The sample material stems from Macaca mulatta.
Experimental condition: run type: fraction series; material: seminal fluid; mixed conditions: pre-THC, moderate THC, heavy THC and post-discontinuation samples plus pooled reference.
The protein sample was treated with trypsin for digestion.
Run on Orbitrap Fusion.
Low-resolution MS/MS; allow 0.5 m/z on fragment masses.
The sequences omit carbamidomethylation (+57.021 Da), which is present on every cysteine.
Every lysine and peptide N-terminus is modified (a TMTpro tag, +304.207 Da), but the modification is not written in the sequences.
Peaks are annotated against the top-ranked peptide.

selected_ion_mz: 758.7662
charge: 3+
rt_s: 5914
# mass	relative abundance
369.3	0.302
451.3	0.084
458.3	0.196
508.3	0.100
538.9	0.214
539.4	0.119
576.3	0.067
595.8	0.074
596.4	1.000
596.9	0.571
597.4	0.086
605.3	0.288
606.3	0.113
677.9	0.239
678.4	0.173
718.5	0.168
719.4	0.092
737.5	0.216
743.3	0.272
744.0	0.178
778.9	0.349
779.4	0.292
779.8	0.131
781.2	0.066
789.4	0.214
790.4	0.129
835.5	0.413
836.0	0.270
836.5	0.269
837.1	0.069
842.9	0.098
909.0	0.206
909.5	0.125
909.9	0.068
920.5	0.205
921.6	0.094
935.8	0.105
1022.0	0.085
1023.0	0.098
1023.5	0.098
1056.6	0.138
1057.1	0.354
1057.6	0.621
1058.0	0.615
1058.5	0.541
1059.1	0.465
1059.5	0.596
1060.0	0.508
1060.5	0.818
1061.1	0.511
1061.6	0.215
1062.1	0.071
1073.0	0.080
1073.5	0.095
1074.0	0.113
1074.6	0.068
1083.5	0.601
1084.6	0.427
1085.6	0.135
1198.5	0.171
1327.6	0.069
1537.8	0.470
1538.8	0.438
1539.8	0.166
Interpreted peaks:
y4	458.3
y5 +F	605.3
y6 +L	718.5
y7 +A	789.4
y8 +M	920.5
y9 +Y	1083.5
y10 +D	1198.5
y11 +E	1327.6
y13 +PL	1537.8
b1 +K	737.5
b1^2	369.3
b4^2 +PLE	538.9
b5^2 +D	596.4
b6^2 +Y	677.9
b7^2 +M	743.3
b8^2 +A	778.9
b9^2 +L	835.5
b10^2 +F	909.0
y5 isotope	606.3
y6 isotope	719.4
y7 isotope	790.4
y8 isotope	921.6
y9 isotope	1084.6
y13 isotope	1538.8
Proposed sequence: KPLEDYMALFPSVR, 0.99
Modifications: only the fixed ones | Monoisotopic mass: 2273.2739 Da | Precursor error: +1.3 ppm | Matched intensity: 42% | Precursor neutral mass: 2273.277 Da